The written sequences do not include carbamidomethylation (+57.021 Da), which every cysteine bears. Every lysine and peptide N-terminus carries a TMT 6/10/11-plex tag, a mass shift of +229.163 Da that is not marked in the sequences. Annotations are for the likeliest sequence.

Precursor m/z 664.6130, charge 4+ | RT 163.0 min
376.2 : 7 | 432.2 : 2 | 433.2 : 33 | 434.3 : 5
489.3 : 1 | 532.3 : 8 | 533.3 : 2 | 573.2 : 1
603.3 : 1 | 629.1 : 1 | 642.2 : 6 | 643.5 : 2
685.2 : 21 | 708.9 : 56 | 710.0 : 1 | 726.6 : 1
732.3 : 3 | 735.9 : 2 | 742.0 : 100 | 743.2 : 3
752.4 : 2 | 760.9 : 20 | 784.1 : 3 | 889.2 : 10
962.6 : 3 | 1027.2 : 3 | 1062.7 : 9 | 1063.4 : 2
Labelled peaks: y1 376.2 | y2 433.2 | y2 iso1 434.3 | y3 532.3 | y3 iso1 533.3 | y4 603.3 | b11 2+ 784.1 | b13 2+ 889.2 | b14 2+ 962.6 | b15 2+ 1027.2 | b16 2+ 1062.7
Leading candidate: VYSIYVHTVCDPLFEAVGK
Conf.: 0.90
Modifications: only the fixed ones | Formula: C118[13C]8H193N25[15N]2O33S | Calculated monoisotopic mass: 2654.4184 Da | Explained intensity: 27% | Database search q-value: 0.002 | From protein: Caveolin-1 (CAV1, Q03135) | Protein's organism: Homo sapiens | Neutral mass: 2654.423 Da

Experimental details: This sample is of Homo sapiens origin. The study engineers an Fc-based transport vehicle binding CD98hc (SLC3A2) to carry antibodies across the blood-brain barrier, and characterises its kinetics and biodistribution in knock-in mice and cynomolgus monkeys. These runs are TMT-multiplexed proteomics of isolated brain vessels (capillaries), likely used to profile membrane transporter targets such as CD98hc at the blood-brain barrier. The runs are two TMT sets, each split into 8 high-pH fractions. The protease used was trypsin. Setup: Orbitrap Fusion, CID. Fragment masses are of low resolution, good to about 0.5 m/z.